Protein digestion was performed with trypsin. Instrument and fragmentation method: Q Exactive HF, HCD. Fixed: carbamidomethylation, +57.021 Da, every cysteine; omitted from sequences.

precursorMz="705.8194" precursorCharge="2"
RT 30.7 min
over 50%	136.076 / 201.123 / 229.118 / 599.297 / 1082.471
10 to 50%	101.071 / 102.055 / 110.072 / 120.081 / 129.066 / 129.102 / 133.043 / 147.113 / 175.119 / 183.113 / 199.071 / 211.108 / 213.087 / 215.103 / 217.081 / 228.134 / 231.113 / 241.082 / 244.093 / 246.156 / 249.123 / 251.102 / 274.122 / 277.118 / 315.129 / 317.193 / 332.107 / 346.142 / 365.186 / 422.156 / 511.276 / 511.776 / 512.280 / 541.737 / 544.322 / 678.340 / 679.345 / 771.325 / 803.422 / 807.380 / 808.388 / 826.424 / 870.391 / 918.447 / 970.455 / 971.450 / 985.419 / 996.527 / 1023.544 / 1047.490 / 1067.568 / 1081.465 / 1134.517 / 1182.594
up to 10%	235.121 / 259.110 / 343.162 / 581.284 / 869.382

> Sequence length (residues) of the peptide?
It has 12 residues.

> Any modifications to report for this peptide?
None to report.

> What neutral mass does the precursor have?
Using (m/z − 1.00728) × 2, the mass is 1409.624 Da.

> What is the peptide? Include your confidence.
EFSEDVCNIAAR (confidence 99%)

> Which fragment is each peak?
a1: 102.055
F immonium: 120.081
C(cam) immonium: 133.043
y1: 175.119
y2: 246.156
a2: 249.123
b2-18: 259.110
b2: 277.118
y3: 317.193
internal SED: 332.107
b3-18: 346.142
y5: 544.322
y7: 803.422
y8: 918.447
y9: 1047.490
y10: 1134.517

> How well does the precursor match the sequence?
Error in ppm: -0.2 (calculated m/z 705.8195).

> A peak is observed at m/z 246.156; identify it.
m/z 246.156 corresponds to y2, i.e. the last 2 residues (AR), charge 1+.

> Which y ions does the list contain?
y1, y2, y3, y5, y7, y8, y9 and y10.